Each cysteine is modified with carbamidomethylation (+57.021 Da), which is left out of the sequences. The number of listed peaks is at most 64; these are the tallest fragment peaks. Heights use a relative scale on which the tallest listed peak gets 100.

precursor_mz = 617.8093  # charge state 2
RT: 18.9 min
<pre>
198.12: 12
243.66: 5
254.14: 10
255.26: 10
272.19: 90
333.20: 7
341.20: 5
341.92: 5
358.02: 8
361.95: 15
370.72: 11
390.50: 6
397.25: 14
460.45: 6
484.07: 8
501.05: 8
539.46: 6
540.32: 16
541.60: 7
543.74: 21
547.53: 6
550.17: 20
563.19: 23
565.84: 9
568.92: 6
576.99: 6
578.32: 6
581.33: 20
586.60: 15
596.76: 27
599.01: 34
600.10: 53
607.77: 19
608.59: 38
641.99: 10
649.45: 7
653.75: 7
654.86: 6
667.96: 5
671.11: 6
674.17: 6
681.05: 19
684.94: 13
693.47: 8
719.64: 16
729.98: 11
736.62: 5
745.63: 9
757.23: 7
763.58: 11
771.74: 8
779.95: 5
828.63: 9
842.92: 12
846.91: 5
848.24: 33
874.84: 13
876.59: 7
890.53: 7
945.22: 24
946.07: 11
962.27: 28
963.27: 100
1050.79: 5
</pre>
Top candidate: LATDANVYDPR, probability 0.99
Modifications: none | Elemental formula: C53H83N15O19 | Mass error: +4.1 ppm | Explained intensity: 34% | Cleavages seen: 3 of 10 | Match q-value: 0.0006 | Neutral mass: 1233.604 Da | Stretches of unproven order: L1-V7, P10-R11
Fragment annotation:
254.14	y2-H2O
272.19	y2
550.17	y4
608.59	parent-H2O(2+)
848.24	b8
945.22	b9-H2O
946.07	b9-H2O iso1
963.27	b9

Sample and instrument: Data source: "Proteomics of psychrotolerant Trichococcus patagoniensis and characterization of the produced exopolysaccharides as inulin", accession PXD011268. Sample: Trichococcus patagoniensis. Sample conditions: strain: DSM 18806T; material: cells; treatment: growth at 0 °C; extract: French press lysate, in-gel tryptic digest; fraction: gel slice d. Enzyme: trypsin. Spectra from LTQ Orbitrap, fragmentation method CID. MS2 resolution: low (0.5 m/z tolerance).